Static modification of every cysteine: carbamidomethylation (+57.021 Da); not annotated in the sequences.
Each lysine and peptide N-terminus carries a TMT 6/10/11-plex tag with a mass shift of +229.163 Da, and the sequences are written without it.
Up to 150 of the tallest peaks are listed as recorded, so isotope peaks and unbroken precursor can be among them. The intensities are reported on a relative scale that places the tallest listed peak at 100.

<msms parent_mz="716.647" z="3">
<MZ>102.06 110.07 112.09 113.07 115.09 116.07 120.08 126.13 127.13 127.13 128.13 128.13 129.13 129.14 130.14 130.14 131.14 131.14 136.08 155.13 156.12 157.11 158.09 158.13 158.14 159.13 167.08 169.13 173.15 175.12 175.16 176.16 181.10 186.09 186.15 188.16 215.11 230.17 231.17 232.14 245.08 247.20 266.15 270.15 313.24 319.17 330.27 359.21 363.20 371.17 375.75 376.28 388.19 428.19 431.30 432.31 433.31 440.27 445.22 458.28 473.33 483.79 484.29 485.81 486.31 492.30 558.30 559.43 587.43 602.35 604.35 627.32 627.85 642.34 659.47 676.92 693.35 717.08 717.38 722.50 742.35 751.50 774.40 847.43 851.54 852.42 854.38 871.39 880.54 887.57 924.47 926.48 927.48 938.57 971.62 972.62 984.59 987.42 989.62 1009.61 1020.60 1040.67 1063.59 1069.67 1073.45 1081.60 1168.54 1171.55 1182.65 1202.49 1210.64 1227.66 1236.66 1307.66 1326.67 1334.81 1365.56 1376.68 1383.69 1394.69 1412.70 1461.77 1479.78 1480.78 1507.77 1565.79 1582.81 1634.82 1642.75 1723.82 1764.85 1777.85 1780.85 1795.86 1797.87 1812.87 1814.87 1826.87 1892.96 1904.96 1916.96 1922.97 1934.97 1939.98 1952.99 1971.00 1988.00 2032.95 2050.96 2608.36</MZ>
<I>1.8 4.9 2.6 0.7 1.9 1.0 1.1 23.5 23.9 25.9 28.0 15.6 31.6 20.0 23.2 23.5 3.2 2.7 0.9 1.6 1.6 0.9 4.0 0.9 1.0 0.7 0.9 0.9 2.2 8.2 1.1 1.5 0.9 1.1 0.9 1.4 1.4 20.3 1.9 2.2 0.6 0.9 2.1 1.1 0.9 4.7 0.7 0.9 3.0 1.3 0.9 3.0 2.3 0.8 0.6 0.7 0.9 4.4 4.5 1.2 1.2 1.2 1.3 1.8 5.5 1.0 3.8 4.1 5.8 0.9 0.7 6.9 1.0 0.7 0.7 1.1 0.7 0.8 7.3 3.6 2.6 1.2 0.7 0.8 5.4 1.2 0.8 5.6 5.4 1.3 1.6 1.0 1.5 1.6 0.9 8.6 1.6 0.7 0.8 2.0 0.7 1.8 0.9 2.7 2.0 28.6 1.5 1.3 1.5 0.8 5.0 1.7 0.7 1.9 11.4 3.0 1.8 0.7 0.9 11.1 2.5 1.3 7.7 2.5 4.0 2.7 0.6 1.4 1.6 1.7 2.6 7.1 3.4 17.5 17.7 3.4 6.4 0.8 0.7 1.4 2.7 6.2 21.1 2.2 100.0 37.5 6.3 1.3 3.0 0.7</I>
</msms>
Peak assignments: {"175.12": "y1", "232.14": "y2", "319.17": "y3", "587.43": "b1", "375.75": "b2(2+)", "440.27": "b3(2+)", "483.79": "b4(2+)", "1081.60": "b5", "1210.64": "b6", "987.42": "b13(2+)", "157.11": "y1-H2O", "158.09": "y1-NH3", "215.11": "y2-NH3", "388.19": "y4-H3PO4", "445.22": "y5-H3PO4", "558.30": "y6-H3PO4", "1063.59": "b5-H2O", "1307.66": "b7-H2O", "1394.69": "b8-H3PO4", "1507.77": "b9-H3PO4", "559.43": "a1", "722.50": "a2", "851.54": "a3", "1182.65": "a6", "102.06": "E immonium", "112.09": "R-NH3 immonium", "136.08": "Y immonium", "230.17": "tag ion", "126.13": "tag reporter", "127.13": "tag reporter", "127.13": "tag reporter", "128.13": "tag reporter", "128.13": "tag reporter", "129.13": "tag reporter", "129.14": "tag reporter", "130.14": "tag reporter", "130.14": "tag reporter", "131.14": "tag reporter", "131.14": "tag reporter", "231.17": "tag ion M+1", "484.29": "b4(2+) M+1"}
Candidate sequences:
1. KYESDEDS[Phospho]LGS[Phospho]SGR: 0.95
Taxon: Homo sapiens
Neutral mass: 2146.919 Da

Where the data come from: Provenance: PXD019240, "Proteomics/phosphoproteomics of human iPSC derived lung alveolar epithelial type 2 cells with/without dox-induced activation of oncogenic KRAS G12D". The sample comes from Homo sapiens. Sample conditions: strain: iPSC line with NKX2-1 GFP and SFTPC tdTomato reporters; material: iPSC-derived alveolar epithelial type 2 cells; genotype: doxycycline-inducible KRAS G12D in AAVS1; extract: phosphopeptide enrichment; tmt mix: doxycycline vs vehicle. The peptides come from proteins digested with trypsin. Instrument of acquisition: Q Exactive HF-X. Peaks come from MaxQuant's processed lists, in which most multiply charged fragments are given as 1+.